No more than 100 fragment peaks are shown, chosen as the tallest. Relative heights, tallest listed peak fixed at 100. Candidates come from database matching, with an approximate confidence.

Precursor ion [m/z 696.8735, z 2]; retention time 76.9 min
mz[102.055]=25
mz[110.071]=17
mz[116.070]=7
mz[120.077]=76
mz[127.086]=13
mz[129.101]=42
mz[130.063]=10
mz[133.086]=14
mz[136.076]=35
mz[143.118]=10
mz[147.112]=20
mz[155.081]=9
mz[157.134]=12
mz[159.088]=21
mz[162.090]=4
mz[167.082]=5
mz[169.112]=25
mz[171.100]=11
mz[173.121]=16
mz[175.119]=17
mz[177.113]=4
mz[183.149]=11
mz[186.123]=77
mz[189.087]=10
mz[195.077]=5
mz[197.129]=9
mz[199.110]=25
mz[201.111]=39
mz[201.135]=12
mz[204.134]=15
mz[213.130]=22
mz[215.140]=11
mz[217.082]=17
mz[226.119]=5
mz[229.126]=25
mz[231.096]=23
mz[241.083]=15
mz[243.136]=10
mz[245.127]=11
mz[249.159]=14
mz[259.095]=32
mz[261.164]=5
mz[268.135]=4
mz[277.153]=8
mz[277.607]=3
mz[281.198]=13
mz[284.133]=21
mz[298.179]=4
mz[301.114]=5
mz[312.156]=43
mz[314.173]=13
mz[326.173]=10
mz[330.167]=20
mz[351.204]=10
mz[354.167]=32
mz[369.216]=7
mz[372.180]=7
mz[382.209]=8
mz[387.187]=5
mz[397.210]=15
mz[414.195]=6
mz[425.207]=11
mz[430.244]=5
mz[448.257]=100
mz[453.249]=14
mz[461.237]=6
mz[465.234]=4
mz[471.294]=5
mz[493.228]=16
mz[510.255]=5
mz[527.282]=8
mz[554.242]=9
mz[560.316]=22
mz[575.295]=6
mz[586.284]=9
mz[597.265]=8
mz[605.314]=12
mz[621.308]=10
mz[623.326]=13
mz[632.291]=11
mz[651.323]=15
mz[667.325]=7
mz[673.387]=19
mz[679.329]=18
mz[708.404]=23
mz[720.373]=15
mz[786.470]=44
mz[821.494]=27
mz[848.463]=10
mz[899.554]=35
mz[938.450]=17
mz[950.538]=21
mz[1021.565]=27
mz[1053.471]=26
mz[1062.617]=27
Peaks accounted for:
y1 +K: 147.112
y2 +G: 204.134
y3 +F: 351.204
y4 +P: 448.257
y6 +FL: 708.404
y7 +L: 821.494
y8 +E: 950.538
y9 +A: 1021.565
b2 +EE: 259.095
b3 +I: 372.180
y1-18: 129.101
y2-18: 186.123
y4-18: 430.244
b2-18: 241.083
b3-18: 354.167
b4-18: 425.207
b5-18: 554.242
b6-18: 667.325
a1: 102.055
a2: 231.096
int EIA: 314.173
int AELF: 461.237
Best candidate: EEIAELFLPFGK, probability 50%; EELAELFLPFGK, probability 50%
I/L variants: identical fragment masses.
Observed mass: 1391.732 Da

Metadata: The peptides result from digestion with trypsin.